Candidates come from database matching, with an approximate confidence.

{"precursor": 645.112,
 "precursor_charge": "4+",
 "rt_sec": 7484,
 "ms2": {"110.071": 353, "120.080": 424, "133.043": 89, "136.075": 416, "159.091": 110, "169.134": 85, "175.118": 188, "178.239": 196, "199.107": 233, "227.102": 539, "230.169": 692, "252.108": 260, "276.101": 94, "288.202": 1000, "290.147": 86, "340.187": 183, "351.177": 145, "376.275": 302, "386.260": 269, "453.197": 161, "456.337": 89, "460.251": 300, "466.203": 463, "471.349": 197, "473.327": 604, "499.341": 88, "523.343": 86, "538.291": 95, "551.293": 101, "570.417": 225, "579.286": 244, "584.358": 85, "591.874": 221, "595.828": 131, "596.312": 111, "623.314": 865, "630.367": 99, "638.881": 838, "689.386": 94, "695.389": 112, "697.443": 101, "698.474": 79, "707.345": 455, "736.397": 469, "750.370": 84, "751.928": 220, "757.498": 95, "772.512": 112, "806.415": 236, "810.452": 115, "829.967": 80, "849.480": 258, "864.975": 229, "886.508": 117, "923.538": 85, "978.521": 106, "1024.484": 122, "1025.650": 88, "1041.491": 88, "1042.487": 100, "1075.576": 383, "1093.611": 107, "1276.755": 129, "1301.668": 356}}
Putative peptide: HNVDLQVLK[+229.1629]PEPELLYGDLR
Confidence: 99%
Modifications: a TMT 6/10/11-plex tag on K9
Chemical formula: C114[13C]4H190N29[15N]O34
Theoretical neutral mass: 2576.4165 Da
Intensity explained: 73%
From protein: Polymeric immunoglobulin receptor (PIGR, A0ABI7W8F2)
Precursor neutral mass: 2576.419 Da
Residues the ladder does not order: H1-N2, P10-E11, G17-D18
Annotated peaks:
imm. H 110.071
imm. Y 136.075
y1 175.118
internal-PE-CO 199.107
internal-PE 227.102
tag ion 230.169
b2 252.108
y2 288.202
b5 2+ 290.147
internal-PEL 340.187
b3 351.177
internal-PEPE 453.197
y4 460.251
b4 466.203
internal-LK[+229.1629] 471.349
y9 2+ 538.291
a5 551.293
internal-VLK[+229.1629] 570.417
b5 579.286
internal-K[+229.1629]PE 584.358
y5 623.314
b9-NH3 2+ 630.367
b9 2+ 638.881
internal-LK[+229.1629]PE 697.443
internal-QVLK[+229.1629] 698.474
b6 707.345
y6 736.397
b11 2+ 751.928
b7 806.415
y12 2+ 829.967
y7 849.480
b13 2+ 864.975
y13 2+ 886.508
y8 978.521
y9 1075.576
b9 1276.755
y11 1301.668

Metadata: Sample: Felis catus. Sample details: material: kidney cortex. Proteins were cut into peptides with trypsin. These spectra were measured on Orbitrap Fusion Lumos.